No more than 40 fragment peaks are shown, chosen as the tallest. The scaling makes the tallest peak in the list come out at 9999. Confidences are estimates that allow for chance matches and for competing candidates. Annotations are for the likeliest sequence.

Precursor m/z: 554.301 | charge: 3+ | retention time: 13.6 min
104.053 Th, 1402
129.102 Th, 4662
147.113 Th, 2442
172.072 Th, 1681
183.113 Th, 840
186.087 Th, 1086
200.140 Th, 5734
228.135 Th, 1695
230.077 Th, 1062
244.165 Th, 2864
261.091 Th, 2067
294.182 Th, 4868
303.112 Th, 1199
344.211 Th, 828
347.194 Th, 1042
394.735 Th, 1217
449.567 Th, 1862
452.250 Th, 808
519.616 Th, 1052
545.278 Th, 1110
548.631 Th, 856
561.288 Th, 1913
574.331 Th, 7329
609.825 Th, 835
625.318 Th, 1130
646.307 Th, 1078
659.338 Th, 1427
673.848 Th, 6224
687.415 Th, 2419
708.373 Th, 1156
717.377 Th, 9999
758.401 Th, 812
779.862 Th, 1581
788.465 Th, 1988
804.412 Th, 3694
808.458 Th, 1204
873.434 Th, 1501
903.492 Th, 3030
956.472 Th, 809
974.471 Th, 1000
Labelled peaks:
ion	m/z
y1	147.113
y5	574.331
y6	687.415
y6^2	344.211
y7	788.465
y7^2	394.735
y8	903.492
y8^2	452.250
y11^2	609.825
y13^2	717.377
b2	228.135
b6	659.338
b7	758.401
b8	873.434
b9	974.471
y1-H2O	129.102
y13-H2O^2	708.373
b9-H2O	956.472
a2	200.140
parent-NH3^3	548.631
int. GN	172.072
Proposed sequence: NLSKDTVDTLGNQKK (near certain)
Theoretical neutral mass: 1659.8792 Da | Intensity explained: 58% | Bonds covered: 8 of 14 | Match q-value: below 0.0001 | Organism: Cellulophaga lytica | Order taken from the database: N1-L2, S3-K4, D5-T6, G11-K14

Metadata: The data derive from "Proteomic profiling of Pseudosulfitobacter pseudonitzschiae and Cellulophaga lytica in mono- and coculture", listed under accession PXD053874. Species in the dataset: Cellulophaga lytica and Pseudosulfitobacter pseudonitzschiae. Protein digestion was performed with trypsin. The instrument was Orbitrap Exploris 480, and the fragmentation method was HCD.